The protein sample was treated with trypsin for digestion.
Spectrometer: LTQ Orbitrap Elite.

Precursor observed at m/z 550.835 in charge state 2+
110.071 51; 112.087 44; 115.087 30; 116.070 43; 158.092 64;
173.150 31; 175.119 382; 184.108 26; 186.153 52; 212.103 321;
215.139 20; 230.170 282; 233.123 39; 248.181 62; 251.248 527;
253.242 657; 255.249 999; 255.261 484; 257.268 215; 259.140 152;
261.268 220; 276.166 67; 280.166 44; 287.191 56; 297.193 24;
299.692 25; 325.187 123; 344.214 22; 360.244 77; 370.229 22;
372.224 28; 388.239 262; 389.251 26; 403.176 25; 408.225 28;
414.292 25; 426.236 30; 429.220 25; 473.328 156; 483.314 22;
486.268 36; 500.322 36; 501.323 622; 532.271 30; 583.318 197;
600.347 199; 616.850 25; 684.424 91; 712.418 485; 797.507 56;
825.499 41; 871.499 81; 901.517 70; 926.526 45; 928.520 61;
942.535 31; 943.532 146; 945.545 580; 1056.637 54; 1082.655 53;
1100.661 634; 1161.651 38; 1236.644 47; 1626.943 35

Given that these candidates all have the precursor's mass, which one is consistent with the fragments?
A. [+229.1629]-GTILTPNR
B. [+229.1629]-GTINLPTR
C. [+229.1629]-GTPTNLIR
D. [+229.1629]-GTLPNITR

D. In terms of matched b and y ions, the counts are 5 for A, 7 for B, 3 for C and 9 for D.

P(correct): 0.99
What each peak is: 112.087 -> imm(R-NH3) | 158.092 -> y1-NH3 | 175.119 -> y1 | 230.170 -> tag ion | 259.140 -> y2-NH3 | 276.166 -> y2 | 287.191 -> b1 | 325.187 -> int. LPN | 360.244 -> a2 | 370.229 -> b2-H2O | 372.224 -> y3-NH3 | 388.239 -> b2 | 389.251 -> y3 | 426.236 -> int. TLPN | 473.328 -> a3 | 483.314 -> b3-H2O | 486.268 -> y4-NH3 | 501.323 -> b3 | 583.318 -> y5-NH3 | 600.347 -> y5 | 684.424 -> a5 | 712.418 -> b5 | 797.507 -> a6 | 825.499 -> b6 | 1100.661 -> parent